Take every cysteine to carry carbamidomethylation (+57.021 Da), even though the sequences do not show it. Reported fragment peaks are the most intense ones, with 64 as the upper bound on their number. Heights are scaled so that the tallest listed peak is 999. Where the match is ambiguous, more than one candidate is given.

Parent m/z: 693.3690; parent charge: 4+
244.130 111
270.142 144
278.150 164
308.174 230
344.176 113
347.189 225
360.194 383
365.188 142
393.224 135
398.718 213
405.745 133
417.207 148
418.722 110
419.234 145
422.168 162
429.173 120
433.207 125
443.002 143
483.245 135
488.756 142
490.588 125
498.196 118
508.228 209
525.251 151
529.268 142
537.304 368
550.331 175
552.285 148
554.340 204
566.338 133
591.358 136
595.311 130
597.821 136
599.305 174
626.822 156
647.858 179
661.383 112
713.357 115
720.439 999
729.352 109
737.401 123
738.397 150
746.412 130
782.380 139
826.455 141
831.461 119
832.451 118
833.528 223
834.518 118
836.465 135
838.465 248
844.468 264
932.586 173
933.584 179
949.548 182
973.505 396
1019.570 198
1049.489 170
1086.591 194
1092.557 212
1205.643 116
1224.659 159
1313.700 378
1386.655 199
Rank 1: KPVSHSTVLCIAYEVLEGLHYLNK (very likely, 90%)
Calculated monoisotopic mass: 2769.4524 Da | Share of listed intensity explained: 25% | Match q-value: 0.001 | From protein: TBC domain-containing protein kinase-like protein (Tbck, Q8BM85) | Location: 86-109 | Neutral mass: 2769.447 Da
Fragment ions: 244.130: y2-NH3; 308.174: internal GLH; 360.194: b7-H2O^2+; 529.268: b14^3+; 537.304: y4; 737.401: b7; 831.461: y14^2+; 836.465: b8; 844.468: y7; 949.548: b9; 973.505: y8; 1086.591: y9; 1092.557: b10-NH3; 1205.643: b11-NH3

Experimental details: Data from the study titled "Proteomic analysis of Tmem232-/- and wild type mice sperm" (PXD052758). This sample is of Mus musculus origin. Enzyme used for proteolysis: trypsin. Spectra were acquired on timsTOF Pro. The peak lists were processed by MaxQuant, which moves fragments of known charge to their 1+ m/z.